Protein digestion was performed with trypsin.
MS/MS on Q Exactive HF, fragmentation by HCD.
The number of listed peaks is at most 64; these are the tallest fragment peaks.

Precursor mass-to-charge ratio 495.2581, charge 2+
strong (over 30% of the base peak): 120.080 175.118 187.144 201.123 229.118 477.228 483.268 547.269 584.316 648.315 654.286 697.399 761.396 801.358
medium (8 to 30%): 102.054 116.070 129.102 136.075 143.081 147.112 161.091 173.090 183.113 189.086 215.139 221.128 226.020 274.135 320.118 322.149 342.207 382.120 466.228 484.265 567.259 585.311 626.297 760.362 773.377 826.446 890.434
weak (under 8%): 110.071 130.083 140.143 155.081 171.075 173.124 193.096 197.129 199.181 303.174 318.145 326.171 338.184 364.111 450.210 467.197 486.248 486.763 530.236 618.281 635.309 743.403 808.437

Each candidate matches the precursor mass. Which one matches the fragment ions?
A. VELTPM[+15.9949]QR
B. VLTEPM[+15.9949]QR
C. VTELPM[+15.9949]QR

A, peptide VELTPM[+15.9949]QR.

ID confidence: very high
Assigned peaks: 102.054: Imm-E, 175.118: y1, 201.123: a2, 229.118: b2, 274.135: y4++, 303.174: y2, 342.207: b3, 450.210: y3, 483.268: y4-CH4SO, 486.248: parent-H2O++, 530.236: y4-NH3, 547.269: y4, 584.316: y5-CH4SO, 648.315: y5, 697.399: y6-CH4SO, 761.396: y6, 826.446: y7-CH4SO, 890.434: y7